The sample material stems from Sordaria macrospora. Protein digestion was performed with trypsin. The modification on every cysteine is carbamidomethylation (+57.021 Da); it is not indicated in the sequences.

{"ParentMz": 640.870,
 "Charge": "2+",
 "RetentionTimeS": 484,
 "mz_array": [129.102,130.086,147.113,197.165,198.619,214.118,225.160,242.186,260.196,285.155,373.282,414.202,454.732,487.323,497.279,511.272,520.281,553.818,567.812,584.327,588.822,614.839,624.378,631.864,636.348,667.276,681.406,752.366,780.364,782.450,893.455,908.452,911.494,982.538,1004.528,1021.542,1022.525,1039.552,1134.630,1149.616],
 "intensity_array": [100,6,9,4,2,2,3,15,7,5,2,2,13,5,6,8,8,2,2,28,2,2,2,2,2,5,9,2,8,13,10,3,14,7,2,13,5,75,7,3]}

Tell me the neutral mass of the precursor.
Multiplying (m/z − 1.00728) by 2 gives a neutral mass of 1279.725 Da.

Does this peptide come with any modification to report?
No.

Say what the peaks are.
y(1) +K 147.113, y(2) +L 260.196, y(3) +L 373.282, y(4) +N 487.323, y(5) +H 624.378, y(6) +G 681.406, y(7) +T 782.450, y(8) +E 911.494, y(9) +A 982.538, y(10) +G 1039.552, y(10)++ 520.281, y(11)++ +K 584.327, b(2) +LK 242.186, b(9) 908.452, b(9)++ 454.732, b(10) +L 1021.542, b(10)++ 511.272, b(11) +L 1134.630, b(11)++ 567.812, y(1)-H2O 129.102, y(1)-NH3 130.086, y(10)-NH3 1022.525, b(2)-NH3 225.160, precursor-H2O++ 631.864

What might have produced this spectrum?
- LKGAETGHNLLK 99%

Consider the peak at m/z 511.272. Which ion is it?
m/z 511.272 = b(10)++; the first 10 residues (LKGAETGHNL), charge 2+.